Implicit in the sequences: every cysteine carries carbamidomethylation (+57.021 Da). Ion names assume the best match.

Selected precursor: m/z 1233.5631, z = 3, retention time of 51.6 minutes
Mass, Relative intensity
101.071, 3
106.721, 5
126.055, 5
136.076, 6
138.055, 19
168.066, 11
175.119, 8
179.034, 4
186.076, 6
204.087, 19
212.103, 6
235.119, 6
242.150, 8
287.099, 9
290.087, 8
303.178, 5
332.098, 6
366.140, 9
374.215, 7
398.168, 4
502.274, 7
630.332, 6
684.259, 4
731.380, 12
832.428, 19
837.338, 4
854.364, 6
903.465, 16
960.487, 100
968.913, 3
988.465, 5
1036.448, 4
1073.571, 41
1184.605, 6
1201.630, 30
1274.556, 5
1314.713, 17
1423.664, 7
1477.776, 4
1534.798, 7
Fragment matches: [(101.071, "Q immonium"), (136.076, "Y immonium"), (175.119, "y1"), (212.103, "internal-NP"), (235.119, "internal-PH"), (242.150, "internal-LQ"), (287.099, "b3"), (303.178, "y2"), (366.140, "b4-H2O"), (374.215, "y3"), (398.168, "internal-PNGE"), (502.274, "y4"), (630.332, "y5"), (684.259, "b7"), (731.380, "y6"), (832.428, "y7"), (837.338, "b9-NH3"), (854.364, "b9"), (903.465, "y8"), (960.487, "y9"), (1073.571, "y10"), (1184.605, "y11-NH3"), (1201.630, "y11"), (1274.556, "b12"), (1314.713, "y12"), (1477.776, "y13"), (1534.798, "y14")]
Candidates:
- N[+0.9840]GNPNGEGLPHWPEYDEQEGYLQIGATTQQAQR | 0.85
- NGN[+0.9840]PNGEGLPHWPEYDEQEGYLQIGATTQQAQR | 0.10
The site of the modification is ambiguous.
Formula: C159H232N46O57; Monoisotopic mass: 3697.6669 Da; Error: +0.1 ppm; Source protein: Carboxylesterase 1C (Ces1c, P23953); Protein positions: 493-525; Measured neutral mass: 3697.667 Da; Residues the ladder does not order: N1-N3, P4-E7, G8-L9, P10-W12, P13-E19

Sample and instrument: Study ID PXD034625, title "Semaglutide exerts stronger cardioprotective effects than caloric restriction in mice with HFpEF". The sample was sourced from Mus musculus. Digested with trypsin. The method of fragmentation was HCD.